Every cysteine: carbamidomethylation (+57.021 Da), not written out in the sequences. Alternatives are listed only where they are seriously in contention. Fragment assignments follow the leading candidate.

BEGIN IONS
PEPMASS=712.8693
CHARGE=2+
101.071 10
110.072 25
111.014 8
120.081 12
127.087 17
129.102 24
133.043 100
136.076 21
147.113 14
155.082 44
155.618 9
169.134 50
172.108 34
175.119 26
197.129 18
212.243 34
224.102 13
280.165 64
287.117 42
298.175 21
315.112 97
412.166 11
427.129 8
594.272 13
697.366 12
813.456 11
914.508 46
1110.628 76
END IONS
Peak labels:
a2 127.087
C(cam) immonium 133.043
b2 155.082
internal-PV-28 169.134
y1 175.119
internal-PV 197.129
internal-PVT-18 280.165
a3 287.117
internal-PVT 298.175
b3 315.112
b4 412.166
b6-18 594.272
y7-17 697.366
y8 813.456
y9 914.508
y11 1110.628
Likeliest peptide: [Delta:H(2)C(2)]-AGCPVTVPGATVNR
Match confidence: tentative
Neutral mass: 1423.724 Da

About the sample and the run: Sample source (organism): Cupriavidus necator H16. Sample conditions: strain: Re2058/pCB113 (derived from H16); material: promoter pull-down eluate from crude protein extract; medium: mineral salts medium with canola oil and urea; treatment: promoter DNA pull-down. Enzyme used for proteolysis: trypsin. Measured on Q Exactive HF. Multiply charged fragments may be listed at their singly charged m/z, since the data were charge-deconvoluted.